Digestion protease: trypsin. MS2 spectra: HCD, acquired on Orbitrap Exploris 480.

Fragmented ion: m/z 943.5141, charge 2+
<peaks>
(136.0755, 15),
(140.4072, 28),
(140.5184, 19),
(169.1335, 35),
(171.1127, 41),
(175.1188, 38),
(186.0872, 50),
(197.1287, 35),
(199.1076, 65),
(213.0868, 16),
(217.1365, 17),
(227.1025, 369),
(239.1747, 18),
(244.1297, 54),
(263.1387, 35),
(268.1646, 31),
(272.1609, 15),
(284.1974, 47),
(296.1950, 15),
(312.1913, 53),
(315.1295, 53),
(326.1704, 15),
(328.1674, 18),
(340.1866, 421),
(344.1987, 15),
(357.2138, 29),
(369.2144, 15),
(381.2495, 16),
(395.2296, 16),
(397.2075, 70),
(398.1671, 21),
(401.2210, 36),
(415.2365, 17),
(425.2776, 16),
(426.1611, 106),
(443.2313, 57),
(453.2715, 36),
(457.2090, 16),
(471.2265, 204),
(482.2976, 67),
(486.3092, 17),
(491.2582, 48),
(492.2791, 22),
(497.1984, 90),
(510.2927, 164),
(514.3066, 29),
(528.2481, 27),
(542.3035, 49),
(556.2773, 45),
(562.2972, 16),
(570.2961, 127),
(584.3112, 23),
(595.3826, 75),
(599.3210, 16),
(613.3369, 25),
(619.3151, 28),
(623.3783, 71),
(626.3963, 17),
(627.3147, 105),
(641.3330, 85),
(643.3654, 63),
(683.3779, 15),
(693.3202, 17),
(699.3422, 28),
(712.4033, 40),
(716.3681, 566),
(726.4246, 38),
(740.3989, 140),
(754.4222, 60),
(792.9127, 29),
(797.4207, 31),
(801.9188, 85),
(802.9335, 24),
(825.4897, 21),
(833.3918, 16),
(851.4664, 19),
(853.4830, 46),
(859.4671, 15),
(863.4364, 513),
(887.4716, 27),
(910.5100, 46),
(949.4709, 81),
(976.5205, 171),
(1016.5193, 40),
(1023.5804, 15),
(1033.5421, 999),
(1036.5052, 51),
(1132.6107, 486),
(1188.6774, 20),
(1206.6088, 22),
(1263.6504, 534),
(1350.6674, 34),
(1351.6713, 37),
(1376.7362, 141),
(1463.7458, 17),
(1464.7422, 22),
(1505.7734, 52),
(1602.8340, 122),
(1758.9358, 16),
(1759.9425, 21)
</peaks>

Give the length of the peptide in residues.
Residue count: 19.

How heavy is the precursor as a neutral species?
1885.014 Da [(m/z − 1.00728) × 2].

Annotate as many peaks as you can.
ion	m/z
y11	1033.5421
y8	716.3681
y13	1263.6504
y9	863.4364
y12	1132.6107
internal LPE	340.1866
internal PE	227.1025
internal PEIM	471.2265
y10	976.5205
b5	510.2927
y14	1376.7362
internal PEIMV	570.2961
y16	1602.8340
internal PEIMVG	627.3147
y16++	801.9188
a6	595.3826
b6	623.3783
internal GLPE	397.2075
a5	482.2976
internal PE-CO	199.1076
b7	754.4222
y15	1505.7734
internal GAG	186.0872
y5	491.2582
b3	284.1974
b8	853.4830
b9	910.5100
b2	171.1127
y11-NH3	1016.5193
y1	175.1188
a7	726.4246
internal LPEI	453.2715
internal IMVG	401.2210
internal GLP	268.1646
y16-H2O++	792.9127
y7	619.3151
y8-NH3	699.3422
b5-H2O	492.2791
a8	825.4897
internal GIFP	415.2365
y6	562.2972
b4	381.2495
internal IMV	344.1987

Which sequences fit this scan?
1. IGLPEIMVGIFPGAGGTTR | 0.99

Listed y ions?
y1, y5, y6, y7, y8, y9, y10, y11, y12, y13, y14, y15 and y16.

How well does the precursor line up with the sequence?
Theoretical m/z = 943.5139, thus error = +0.3 ppm.

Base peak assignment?
At m/z 1033.5421: y11, corresponding to the last 11 residues (GIFPGAGGTTR), charge 1+.